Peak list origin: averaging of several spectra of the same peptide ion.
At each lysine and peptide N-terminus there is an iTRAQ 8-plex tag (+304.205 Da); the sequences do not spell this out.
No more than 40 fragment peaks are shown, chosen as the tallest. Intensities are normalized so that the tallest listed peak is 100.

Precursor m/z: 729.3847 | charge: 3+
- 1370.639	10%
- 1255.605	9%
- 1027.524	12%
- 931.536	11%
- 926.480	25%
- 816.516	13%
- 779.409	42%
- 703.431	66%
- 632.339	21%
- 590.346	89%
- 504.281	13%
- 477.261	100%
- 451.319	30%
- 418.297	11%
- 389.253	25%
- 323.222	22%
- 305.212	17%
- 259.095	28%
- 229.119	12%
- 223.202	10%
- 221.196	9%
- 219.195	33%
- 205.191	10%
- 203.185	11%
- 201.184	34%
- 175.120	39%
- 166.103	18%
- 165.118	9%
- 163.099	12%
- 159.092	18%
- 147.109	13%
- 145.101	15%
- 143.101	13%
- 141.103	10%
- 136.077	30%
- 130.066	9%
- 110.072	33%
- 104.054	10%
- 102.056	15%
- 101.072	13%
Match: GDIIIDGGNTFFQDTIR (99%)
Backbone bonds with an ion: 12 of 16
Protein: 6-phosphogluconate dehydrogenase, decarboxylating (gnd, P00350)
Protein positions: 94-110
Organism: Escherichia coli
Labelled peaks:
* 101.072 = Q immonium
* 175.120 = y(1)
* 229.119 = internal DI
* 305.212 = tag ion
* 389.253 = y(3)
* 477.261 = b(2)
* 504.281 = y(4)
* 590.346 = b(3)
* 632.339 = y(5)
* 703.431 = b(4)
* 779.409 = y(6)
* 816.516 = b(5)
* 926.480 = y(7)
* 931.536 = b(6)
* 1027.524 = y(8)
* 1255.605 = y(11)
* 1370.639 = y(12)

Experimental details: The material is from Escherichia coli. Fragmentation: HCD.